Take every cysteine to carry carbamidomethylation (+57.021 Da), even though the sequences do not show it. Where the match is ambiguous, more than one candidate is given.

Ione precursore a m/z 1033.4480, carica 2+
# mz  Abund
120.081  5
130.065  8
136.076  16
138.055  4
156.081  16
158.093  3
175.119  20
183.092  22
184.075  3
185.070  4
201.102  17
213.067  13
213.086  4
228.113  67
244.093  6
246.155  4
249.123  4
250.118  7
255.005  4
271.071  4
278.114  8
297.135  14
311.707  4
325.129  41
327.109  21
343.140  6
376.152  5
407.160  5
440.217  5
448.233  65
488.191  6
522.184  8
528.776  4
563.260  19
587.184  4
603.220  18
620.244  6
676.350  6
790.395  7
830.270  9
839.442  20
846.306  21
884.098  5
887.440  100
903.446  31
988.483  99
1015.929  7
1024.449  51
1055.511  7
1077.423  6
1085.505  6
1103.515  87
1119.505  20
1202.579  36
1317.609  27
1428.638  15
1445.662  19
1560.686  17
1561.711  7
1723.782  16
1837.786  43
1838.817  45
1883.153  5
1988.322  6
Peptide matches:
#1 (+42.01)-WNYDQDVDTPNLDAMAR 0.99
Mods: acetylation on the N-terminus
Formula: C88H128N24O32S
Monoisotopic mass: 2064.8847 Da
Precursor mass error: -1.6 ppm
Organism: Homo sapiens
Order not shown by the fragments: A14-M15
Peak annotations: 887.440 = y8, 988.483 = y9, 1103.515 = y10, 448.233 = y4, 1024.449 = prec-H2O++, 1837.786 = y16, 325.129 = b2-H2O, 1202.579 = y11, 1317.609 = y12, 846.306 = b6-H2O, 175.119 = y1, 1445.662 = y13, 563.260 = y5, 603.220 = b4-H2O, 201.102 = a1, 1560.686 = y14, 136.076 = Imm-Y, 1723.782 = y15, 1428.638 = y13-NH3, 522.184 = int(YDQD), 278.114 = int(NY), 790.395 = y7, 250.118 = int(NY-CO), 488.191 = b3-H2O, 343.140 = b2, 244.093 = int(DQ), 1085.505 = y10-H2O, 676.350 = y6, 246.155 = y2, 158.093 = y1-NH3

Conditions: Species of origin: Homo sapiens. Proteins were subjected to digestion with trypsin. Frag. method: HCD.